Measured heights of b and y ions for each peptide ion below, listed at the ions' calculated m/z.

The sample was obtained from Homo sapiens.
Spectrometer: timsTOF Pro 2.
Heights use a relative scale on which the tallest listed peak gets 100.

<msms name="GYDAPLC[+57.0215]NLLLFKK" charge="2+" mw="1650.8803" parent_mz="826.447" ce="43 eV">
<mz>336.119 407.156 422.276 504.209 535.360 617.293 648.444 761.528 777.324 875.571 1004.451 1035.602 1148.686 1230.619 1245.739 1316.776</mz>
<h>100 46 23 31 34 14 41 14 33 11 29 26 47 29 58 45</h>
<annotation>"b3+" "b4+" "y3+" "b5+" "y4+" "b6+" "y5+" "y6+" "b7+" "y7+" "b9+" "y8+" "y9+" "b11+" "y10+" "y11+"</annotation>
</msms>

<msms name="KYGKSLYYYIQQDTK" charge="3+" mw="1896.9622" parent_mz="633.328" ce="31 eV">
<mz>310.156 349.187 363.187 420.734 448.230 477.282 491.246 502.266 529.761 583.798 611.293 619.305 640.340 677.398 704.369 732.389 775.398 825.912 840.461 885.441 895.452 1003.525 1058.515 1166.588 1221.579 1279.672</mz>
<h>25 28 9 27 25 21 31 71 22 19 14 100 24 60 49 87 15 23 76 39 55 45 34 33 16 10</h>
<annotation>"y5++" "b3+" "y3+" "b7++" "y7++" "b4+" "y4+" "b8++" "y8++" "b9++" "y9++" "y5+" "b10++" "b6+" "b11++" "y6+" "y12++" "b13++" "b7+" "y14++" "y7+" "b8+" "y8+" "b9+" "y9+" "b10+"</annotation>
</msms>

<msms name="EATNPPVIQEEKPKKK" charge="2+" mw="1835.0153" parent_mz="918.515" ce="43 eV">
<mz>416.178 500.355 513.230 628.450 709.352 757.493 1014.594 1127.678 1226.747 1323.799</mz>
<h>100 76 68 61 41 91 42 83 63 78</h>
<annotation>"b4+" "y4+" "b5+" "y5+" "b7+" "y6+" "y8+" "y9+" "y10+" "y11+"</annotation>
</msms>

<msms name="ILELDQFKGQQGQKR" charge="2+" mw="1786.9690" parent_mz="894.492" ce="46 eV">
<mz>356.218 584.329 712.388 859.456 929.528 1204.655 1319.682 1432.766</mz>
<h>57 59 68 70 54 58 100 52</h>
<annotation>"b3+" "b5+" "b6+" "b7+" "y8+" "y10+" "y11+" "y12+"</annotation>
</msms>